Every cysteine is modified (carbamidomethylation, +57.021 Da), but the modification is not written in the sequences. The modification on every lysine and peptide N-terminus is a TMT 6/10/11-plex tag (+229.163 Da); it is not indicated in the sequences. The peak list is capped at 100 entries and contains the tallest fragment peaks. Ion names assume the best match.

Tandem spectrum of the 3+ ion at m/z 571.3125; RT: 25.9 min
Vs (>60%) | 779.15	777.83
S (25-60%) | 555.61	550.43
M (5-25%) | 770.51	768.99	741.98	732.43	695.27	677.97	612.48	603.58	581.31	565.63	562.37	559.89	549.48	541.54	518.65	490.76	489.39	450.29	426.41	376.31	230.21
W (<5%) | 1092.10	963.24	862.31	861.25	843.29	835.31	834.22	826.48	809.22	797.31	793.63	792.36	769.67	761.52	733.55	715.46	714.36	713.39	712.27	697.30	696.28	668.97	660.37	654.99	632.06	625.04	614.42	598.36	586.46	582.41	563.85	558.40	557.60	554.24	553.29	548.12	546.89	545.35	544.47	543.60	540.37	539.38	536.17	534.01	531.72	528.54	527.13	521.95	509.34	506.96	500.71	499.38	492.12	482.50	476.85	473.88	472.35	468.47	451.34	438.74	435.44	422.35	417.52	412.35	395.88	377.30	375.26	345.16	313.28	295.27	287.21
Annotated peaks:
376.31,y1
489.39,y2
732.43,y4
509.34,y6^2
632.06,y8^2
713.39,y9^2
450.29,b2
581.31,b3
695.27,b4
426.41,b5^2
490.76,b6^2
555.61,b7^2
612.48,b8^2
668.97,b9^2
553.29,a3
603.58,b8-18^2 or y3
565.63,prec-18^3
377.30,y1 13C
451.34,b2 13C
582.41,b3 13C
696.28,b4 13C
733.55,y4 13C
Putative peptide: GYMNREENLK - confident, 99%
Mods: only the fixed ones
Formula: C68[13C]8H124N18[15N]2O22S
Backbone bonds with an ion: 9 of 9
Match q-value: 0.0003
Order not fixed by the main ion series: none

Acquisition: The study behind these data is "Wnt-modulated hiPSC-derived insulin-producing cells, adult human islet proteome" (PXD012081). Derived from Homo sapiens. Sample conditions: run type: fraction series; material: hiPSC-derived pancreatic endocrine cells and adult pancreatic islets (mixed in TMT pool); extract: basic pH reversed-phase peptide fraction. Protein digestion was performed with trypsin. Recorded with CID fragmentation (instrument: Orbitrap Fusion). Fragments were measured at unit resolution, so match them within 0.5 m/z.